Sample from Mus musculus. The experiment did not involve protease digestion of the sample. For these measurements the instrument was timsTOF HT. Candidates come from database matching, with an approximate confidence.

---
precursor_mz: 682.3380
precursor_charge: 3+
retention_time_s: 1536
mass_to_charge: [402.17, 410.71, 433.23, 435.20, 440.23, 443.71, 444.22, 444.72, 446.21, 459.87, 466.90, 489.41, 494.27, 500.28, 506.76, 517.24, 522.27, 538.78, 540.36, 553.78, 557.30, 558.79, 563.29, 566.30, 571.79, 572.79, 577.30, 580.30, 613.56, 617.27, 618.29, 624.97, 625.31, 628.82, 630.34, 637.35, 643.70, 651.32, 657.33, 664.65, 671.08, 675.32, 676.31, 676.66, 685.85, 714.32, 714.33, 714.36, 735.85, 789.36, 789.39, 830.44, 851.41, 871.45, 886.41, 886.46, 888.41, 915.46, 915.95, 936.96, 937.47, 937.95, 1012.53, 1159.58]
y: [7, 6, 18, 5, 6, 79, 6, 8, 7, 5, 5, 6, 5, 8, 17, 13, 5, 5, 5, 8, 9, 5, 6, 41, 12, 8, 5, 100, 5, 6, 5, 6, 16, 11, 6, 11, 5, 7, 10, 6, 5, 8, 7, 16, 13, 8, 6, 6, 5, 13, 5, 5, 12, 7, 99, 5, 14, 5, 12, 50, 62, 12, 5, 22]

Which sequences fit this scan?
SQKVGHLDFFPNGGKEMPG - secure, 99%

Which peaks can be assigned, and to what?
m/z 433.23: b8 2+
m/z 435.20: y9-NH3 2+
m/z 443.71: y9 2+
m/z 446.21: internal GKEM
m/z 500.28: b5
m/z 506.76: b9 2+
m/z 517.24: y10 2+
m/z 571.79: b10-NH3 2+
m/z 580.30: b10 2+
m/z 618.29: y6
m/z 628.82: b11 2+
m/z 637.35: b6
m/z 675.32: y7
m/z 676.66: parent-NH3 3+
m/z 685.85: b12 2+
m/z 714.36: b13 2+
m/z 789.36: y8
m/z 851.41: y16 2+
m/z 871.45: b16 2+
m/z 886.41: y9
m/z 915.46: y17 2+
m/z 936.96: b17 2+
m/z 937.47: b17 2+ 13C
m/z 1012.53: b9
m/z 1159.58: b10

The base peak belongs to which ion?
The ion observed at m/z 580.30 is b10 2+. It represents the first 10 residues (SQKVGHLDFF), charge 2+.

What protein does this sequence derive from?
Pancreatic lipase-related protein 2 (Pnliprp2, P17892), residues 250 to 268.

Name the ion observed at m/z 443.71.
You are looking at y9 2+ at m/z 443.71, which corresponds to the last 9 residues (PNGGKEMPG), charge 2+.